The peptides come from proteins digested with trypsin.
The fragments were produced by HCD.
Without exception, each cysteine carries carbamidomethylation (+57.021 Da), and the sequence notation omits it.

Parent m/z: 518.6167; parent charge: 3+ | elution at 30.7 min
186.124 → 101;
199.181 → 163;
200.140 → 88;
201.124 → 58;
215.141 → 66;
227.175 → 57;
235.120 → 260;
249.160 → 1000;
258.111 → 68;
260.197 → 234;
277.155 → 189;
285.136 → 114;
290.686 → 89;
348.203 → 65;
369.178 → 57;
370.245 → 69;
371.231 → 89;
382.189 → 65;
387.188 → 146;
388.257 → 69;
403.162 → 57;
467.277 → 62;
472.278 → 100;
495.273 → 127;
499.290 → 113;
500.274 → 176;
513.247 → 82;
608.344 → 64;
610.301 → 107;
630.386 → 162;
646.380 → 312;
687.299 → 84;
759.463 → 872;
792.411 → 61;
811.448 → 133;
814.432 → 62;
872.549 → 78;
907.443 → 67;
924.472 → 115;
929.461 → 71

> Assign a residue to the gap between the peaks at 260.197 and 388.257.
Gap of 128.060 observed, consistent with residue mass 128.059 for glutamine (Q).

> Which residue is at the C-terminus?
Lysine (K)

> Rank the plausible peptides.
1) LPHFIDSNLEQIK (99%)

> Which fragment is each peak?
260.197: y(2)+
388.257: y(3)+
630.386: y(5)+
348.203: b(3)+
495.273: b(4)+
370.245: y(3)-H2O+
371.231: y(3)-NH3+
499.290: y(4)-H2O+
500.274: y(4)-NH3+
814.432: y(7)-NH3+
929.461: y(8)-NH3+
792.411: b(7)-H2O+
907.443: b(8)-NH3+
467.277: a(4)+
382.189: internal PHF
513.247: internal HFID
610.301: internal PHFID

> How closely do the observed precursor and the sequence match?
Calc. m/z 518.6156, error +2.1 ppm.

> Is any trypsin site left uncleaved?
There are none.

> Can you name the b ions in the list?
b3 and b4.